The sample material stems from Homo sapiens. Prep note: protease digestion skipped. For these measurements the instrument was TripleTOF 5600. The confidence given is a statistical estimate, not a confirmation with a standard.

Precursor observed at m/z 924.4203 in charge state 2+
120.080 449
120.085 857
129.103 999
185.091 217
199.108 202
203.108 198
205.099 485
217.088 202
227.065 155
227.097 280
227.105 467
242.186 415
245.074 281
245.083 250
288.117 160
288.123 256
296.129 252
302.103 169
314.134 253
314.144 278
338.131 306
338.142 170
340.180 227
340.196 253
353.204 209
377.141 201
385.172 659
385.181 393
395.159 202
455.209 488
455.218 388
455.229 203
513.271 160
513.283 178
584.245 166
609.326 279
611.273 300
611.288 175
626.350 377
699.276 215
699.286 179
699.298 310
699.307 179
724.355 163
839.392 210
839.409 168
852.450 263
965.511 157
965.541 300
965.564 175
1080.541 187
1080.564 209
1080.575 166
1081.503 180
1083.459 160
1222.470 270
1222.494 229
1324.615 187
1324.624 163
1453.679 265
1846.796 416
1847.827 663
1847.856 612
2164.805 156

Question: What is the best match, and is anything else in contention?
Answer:
1) LKPSEAPELDEDEGFGD (high)

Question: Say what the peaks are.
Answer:
338.131: y3 +FGD
395.159: y4 +G
1222.470: y11
242.186: b2 +LK
626.350: b6
852.450: b8 +PE
965.541: b9 +L
1080.564: b10 +D
1324.624: b12 +ED
1453.679: b13 +E
377.141: y4-H2O
609.326: b6-NH3
1847.827: p
288.117: internal SEA
296.129: internal PSE-H2O
302.103: internal DEG
314.134: internal PSE
385.172: internal PSEA
455.218: internal PELD
611.273: internal PSEAPE
699.286: internal PELDED
120.080: imm F

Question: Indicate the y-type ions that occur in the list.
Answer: y3, y4 and y11.

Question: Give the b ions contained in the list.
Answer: b2, b6, b8, b9, b10, b12 and b13.

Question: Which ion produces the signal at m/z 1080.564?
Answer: The ion b10 gives the peak at m/z 1080.564; it corresponds to the first 10 residues (LKPSEAPELD), charge 1+.

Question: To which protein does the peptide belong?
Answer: Lymphocyte-specific protein 1 (LSP1, P33241), residues 67 to 83.